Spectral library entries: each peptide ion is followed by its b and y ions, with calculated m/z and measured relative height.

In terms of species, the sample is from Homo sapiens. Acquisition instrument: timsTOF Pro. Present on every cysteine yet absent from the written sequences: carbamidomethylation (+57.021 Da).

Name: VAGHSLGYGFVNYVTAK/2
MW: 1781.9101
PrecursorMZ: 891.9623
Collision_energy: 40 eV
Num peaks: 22
218.1499 191 y2
319.1976 505 y3
365.1932 522 b4
418.2660 152 y4
452.2252 999 b5
565.3093 410 b6
581.3293 152 y5
622.3307 494 b7
695.3723 348 y6
785.3940 528 b8
794.4407 399 y7
842.4155 67 b9
941.5091 67 y8
989.4839 56 b10
998.5306 196 y9
1088.5524 253 b11
1161.5939 62 y10
1202.5953 56 b12
1218.6154 56 y11
1331.6995 140 y12
1418.7314 73 y13
1464.7271 174 b14

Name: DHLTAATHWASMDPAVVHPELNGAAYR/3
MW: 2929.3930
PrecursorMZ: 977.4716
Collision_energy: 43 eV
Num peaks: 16
253.0931 353 b2
366.1772 999 b3
467.2249 411 b4
538.2620 341 b5
609.2991 623 b6
663.3517 165 y12(2+)
764.4050 306 y7
803.3594 599 b15(2+)
847.4057 329 b8
893.4476 588 y8
902.4278 129 b17(2+)
970.9572 517 b18(2+)
990.5003 247 y9
1111.0341 247 y20(2+)
1127.5592 729 y10
1437.6216 129 b13

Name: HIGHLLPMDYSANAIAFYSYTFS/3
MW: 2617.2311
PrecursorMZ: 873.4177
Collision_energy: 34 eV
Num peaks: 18
445.2306 462 b4
558.3147 324 b5
604.2613 777 y5
632.8108 509 b11(2+)
671.3987 361 b6
725.3508 240 b13(2+)
760.8694 999 b14(2+)
767.3246 314 y6
817.4114 426 b15(2+)
852.9299 740 b16(2+)
899.4920 278 b8
914.3931 222 y7
926.4642 194 b17(2+)
1007.9958 601 b18(2+)
1051.5118 389 b19(2+)
1183.5674 92 b21(2+)
1184.5514 231 y21(2+)
1283.5942 314 y11

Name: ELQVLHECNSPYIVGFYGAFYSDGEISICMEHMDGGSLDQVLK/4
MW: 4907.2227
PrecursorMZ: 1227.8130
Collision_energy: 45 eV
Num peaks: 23
260.1969 468 y2
359.2653 126 y3
470.2609 999 b4
505.2422 721 b8(2+)
654.3061 797 b11(2+)
715.4349 645 y6
735.8377 658 b12(2+)
792.3798 759 b13(2+)
841.9140 923 b14(2+)
870.4247 721 b15(2+)
916.5098 126 y9
916.9206 379 y16(2+)
943.9589 291 b16(2+)
1016.9786 632 y18(2+)
1025.4906 936 b17(2+)
1054.0013 632 b18(2+)
1167.5242 354 y21(2+)
1210.5521 645 b10
1211.0402 734 y22(2+)
1292.5719 443 y23(2+)
1430.1354 557 y26(2+)
1511.6670 126 y27(2+)
1613.7119 708 y29(2+)

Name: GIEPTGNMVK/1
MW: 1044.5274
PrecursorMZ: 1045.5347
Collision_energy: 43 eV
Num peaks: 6
548.2861 999 y5
669.3203 973 b7
746.3865 320 y7
800.3607 384 b8
875.4291 269 y8
899.4291 602 b9